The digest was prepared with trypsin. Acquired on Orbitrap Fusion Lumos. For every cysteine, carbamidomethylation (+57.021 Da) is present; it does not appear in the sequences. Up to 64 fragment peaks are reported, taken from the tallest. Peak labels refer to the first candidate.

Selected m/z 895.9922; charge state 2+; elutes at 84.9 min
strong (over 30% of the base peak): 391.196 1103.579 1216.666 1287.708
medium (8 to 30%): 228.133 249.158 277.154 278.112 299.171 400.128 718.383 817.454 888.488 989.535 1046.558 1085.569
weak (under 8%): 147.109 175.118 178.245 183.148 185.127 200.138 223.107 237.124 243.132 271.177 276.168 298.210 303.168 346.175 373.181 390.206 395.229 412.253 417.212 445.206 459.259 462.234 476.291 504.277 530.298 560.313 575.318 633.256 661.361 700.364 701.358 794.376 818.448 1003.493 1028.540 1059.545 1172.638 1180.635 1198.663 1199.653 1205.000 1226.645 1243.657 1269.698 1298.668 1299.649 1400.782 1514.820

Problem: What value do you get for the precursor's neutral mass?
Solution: The expression (m/z − 1.00728) × 2 evaluates to 1789.970 Da.

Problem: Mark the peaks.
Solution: y(12)+ (1103.579) | y(13)+ (1216.666) | y(14)+ (1287.708) | b(3)+ (391.196) | y(11)+ (1046.558) | y(7)+ (718.383) | y(9)+ (888.488) | a(2)+ (249.158) | YN internal (278.112) | NLA internal (299.171) | y(12)-H2O+ (1085.569) | b(2)+ (277.154) | y(8)+ (817.454) | y(10)+ (989.535) | NL internal (228.133) | y(15)+ (1400.782) | NL-CO internal (200.138) | YNLA internal (462.234) | y(1)+ (175.118) | y(16)+ (1514.820) | b(3)-H2O+ (373.181) | y(5)+ (560.313) | b(4)+ (504.277) | NLAL internal (412.253) | y(7)-NH3+ (701.358) | y(7)-H2O+ (700.364) | y(13)-H2O+ (1198.663) | y(3)+ (390.206) | y(6)+ (661.361) | LA internal (185.127) | y(14)-H2O+ (1269.698) | LAL internal (298.210) | b(5)+ (575.318) | y(2)+ (276.168) | y(11)-H2O+ (1028.540)

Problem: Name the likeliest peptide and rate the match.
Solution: LYNLALGGTAVGTGLNTR
Chance of being right: 0.99

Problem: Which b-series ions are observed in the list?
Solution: b2, b3, b4 and b5.

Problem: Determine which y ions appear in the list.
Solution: y1, y2, y3, y5, y6, y7, y8, y9, y10, y11, y12, y13, y14, y15 and y16.

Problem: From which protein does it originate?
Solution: fumarate hydratase (g.31433, A0A1B6FTT5, Cuerna arida), residues 264 to 281 (not unique: other genes encoding it, 2).